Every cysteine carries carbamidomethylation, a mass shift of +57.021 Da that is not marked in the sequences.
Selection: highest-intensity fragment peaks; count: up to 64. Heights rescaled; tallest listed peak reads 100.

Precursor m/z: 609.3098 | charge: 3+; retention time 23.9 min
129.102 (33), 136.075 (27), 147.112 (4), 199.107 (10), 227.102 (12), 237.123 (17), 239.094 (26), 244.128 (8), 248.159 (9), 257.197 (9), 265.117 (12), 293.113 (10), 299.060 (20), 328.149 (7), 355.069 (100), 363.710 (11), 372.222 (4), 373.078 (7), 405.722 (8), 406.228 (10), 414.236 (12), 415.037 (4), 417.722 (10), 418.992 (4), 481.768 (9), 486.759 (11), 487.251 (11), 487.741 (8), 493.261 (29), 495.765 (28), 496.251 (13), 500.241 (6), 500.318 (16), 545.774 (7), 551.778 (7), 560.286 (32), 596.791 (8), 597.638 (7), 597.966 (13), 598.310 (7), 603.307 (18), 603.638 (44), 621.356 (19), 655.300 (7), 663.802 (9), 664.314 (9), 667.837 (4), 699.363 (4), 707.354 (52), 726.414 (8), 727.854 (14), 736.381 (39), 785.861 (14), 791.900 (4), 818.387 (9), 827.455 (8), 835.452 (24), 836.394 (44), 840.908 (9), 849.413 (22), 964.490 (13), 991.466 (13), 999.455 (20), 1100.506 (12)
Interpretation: KKKDPETYEVDSGTTK
Est. probability: 98%
Modified residues: none | Molecular formula: C78H128N20O30 | Error: -1.6 ppm | Intensity explained: 59% | Bond coverage: 11 of 15 | Protein match: DNA-directed RNA polymerase I subunit RPA43 (POLR1F, Q3B726) | Protein positions: 231-246 | Neutral mass: 1824.908 Da | Residues whose order the peaks leave open: K3-D4, P5-E6, V10-D11, G13-T14
Peak annotations:
b2++: 129.102
imm(Y): 136.075
y1: 147.112
int PE-CO: 199.107
int PE: 227.102
int TY-CO: 237.123
int KD: 244.128
y2: 248.159
b2: 257.197
int TY: 265.117
int YE: 293.113
int PET: 328.149
b6++: 363.710
int KKD: 372.222
b7-NH3++: 405.722
y4: 406.228
b7++: 414.236
b8-H2O++: 486.759
b8-NH3++: 487.251
y5: 493.261
b8++: 495.765
b4: 500.318
b9-NH3++: 551.778
b9++: 560.286
precursor-H2O+++: 603.307
precursor-NH3+++: 603.638
y12++: 663.802
y7: 707.354
b6: 726.414
y8-H2O: 818.387
b7: 827.455
y8: 836.394
y15-NH3++: 840.908
y15++: 849.413
y9: 999.455
y10: 1100.506

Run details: The origin of the sample is Homo sapiens. Digestion: trypsin. Frag. method: HCD.